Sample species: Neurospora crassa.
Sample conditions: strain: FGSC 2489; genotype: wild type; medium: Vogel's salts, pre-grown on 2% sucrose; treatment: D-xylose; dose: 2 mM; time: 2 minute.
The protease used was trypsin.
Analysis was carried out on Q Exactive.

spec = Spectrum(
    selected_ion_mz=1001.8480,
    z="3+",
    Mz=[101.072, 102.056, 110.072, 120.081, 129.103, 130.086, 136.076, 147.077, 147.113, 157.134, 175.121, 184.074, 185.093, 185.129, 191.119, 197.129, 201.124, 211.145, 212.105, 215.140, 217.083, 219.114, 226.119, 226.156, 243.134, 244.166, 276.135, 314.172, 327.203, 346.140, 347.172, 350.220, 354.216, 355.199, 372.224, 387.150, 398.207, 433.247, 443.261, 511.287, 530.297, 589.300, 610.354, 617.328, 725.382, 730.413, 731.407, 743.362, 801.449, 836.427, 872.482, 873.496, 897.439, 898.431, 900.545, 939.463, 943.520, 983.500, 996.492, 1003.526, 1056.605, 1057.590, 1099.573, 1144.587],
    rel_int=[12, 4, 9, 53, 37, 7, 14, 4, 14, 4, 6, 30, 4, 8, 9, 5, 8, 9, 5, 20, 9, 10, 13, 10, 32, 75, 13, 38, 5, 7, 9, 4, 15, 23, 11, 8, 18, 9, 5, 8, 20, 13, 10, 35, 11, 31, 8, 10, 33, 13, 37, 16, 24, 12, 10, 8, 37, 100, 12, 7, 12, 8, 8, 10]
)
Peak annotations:
* 147.113 = y1
* 244.166 = y2
* 372.224 = y3
* 443.261 = y4
* 530.297 = y5
* 617.328 = y6
* 730.413 = y7
* 801.449 = y8
* 872.482 = y9
* 943.520 = y10
* 1056.605 = y11
* 243.134 = b2
* 314.172 = b3
* 589.300 = b5
* 743.362 = b7
* 1099.573 = b10
* 129.103 = y1-H2O
* 130.086 = y1-NH3
* 226.156 = y2-H2O
* 354.216 = y3-H2O
* 355.199 = y3-NH3
* 215.140 = a2
* 157.134 = int LA-CO
* 185.129 = int LA
* 191.119 = int AF-CO
* 201.124 = int LS
* 217.083 = int SE
* 219.114 = int AF
* 226.119 = int QP
* 276.135 = int FQ
* 327.203 = int LAAA
* 347.172 = int AFQ
* 387.150 = int VDGD
* 398.207 = int PGDK
* 511.287 = int PGDKI
* 610.354 = int PGDKIV
* 101.072 = immonium Q
* 102.056 = immonium E
* 120.081 = immonium F
Candidate peptides:
#1 LEAFQPGDKIVDGDVFSELAAALSSAQPK (confidence 0.99)
Modified residues: none
Bond coverage: 16 of 28
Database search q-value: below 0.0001
Organism: Neurospora crassa
Observed mass: 3002.522 Da
Order taken from the database: L1-E2, F4-Q5, P6-G7, D8-I10, V11-E18